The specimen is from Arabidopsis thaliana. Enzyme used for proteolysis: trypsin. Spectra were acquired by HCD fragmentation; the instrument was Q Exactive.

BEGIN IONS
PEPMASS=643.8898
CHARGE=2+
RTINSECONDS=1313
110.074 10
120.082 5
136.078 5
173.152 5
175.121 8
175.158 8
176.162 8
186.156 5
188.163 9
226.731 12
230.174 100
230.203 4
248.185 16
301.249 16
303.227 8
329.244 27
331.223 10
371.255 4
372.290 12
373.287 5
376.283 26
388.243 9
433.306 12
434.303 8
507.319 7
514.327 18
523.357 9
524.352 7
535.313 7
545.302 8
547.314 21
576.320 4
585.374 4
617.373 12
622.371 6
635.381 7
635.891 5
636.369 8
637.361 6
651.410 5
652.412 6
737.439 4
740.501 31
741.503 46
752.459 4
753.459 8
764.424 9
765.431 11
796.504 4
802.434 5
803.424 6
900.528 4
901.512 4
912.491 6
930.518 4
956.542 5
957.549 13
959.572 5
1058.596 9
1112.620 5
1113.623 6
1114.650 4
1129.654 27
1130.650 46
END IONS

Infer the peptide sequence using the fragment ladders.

The precursor appears at m/z 643.8898 with charge 2+; its neutral mass is 1285.765 Da.

y series, read from the C-terminus, beginning at water plus a proton (19.018):
y1 376.283: +357.265 = K(+229.16)
y2 523.357: +147.074 = F
y3 651.410: +128.053 = Q
y4 752.459: +101.049 = T
y6 956.542: +204.083 = a gap that could be F + G
From the final y ion to the whole peptide (MH+): 330.23 = T with the terminal +229.16

Here is the b series, read from the N-terminus and starting from a proton (1.007):
b1 331.223: +330.216 = T with the terminal +229.16
b2 388.243: +57.020 = G
b3 535.313: +147.070 = F
b4 636.369: +101.056 = T
b5 764.424: +128.055 = Q
Difference between MH+ less water and the last b ion: 504.34 = a gap that could be F + K(+229.16)

[+229.1629]-TGFTQFK[+229.1629] is the matched peptide, and its calculated mass is 1285.744 Da.

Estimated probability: 0.99
Peak identities: imm(F) 120.082, cleaved tag 230.174, a1 303.227, b1 331.223, y1 376.283, b2 388.243, a3 507.319, y2 523.357, b3 535.313, precursor-NH3++ 635.381, precursor-NH3++ M+1 635.891, b4 636.369, b4 M+1 637.361, y3 651.410, y4 752.459, b5 764.424, y6 956.542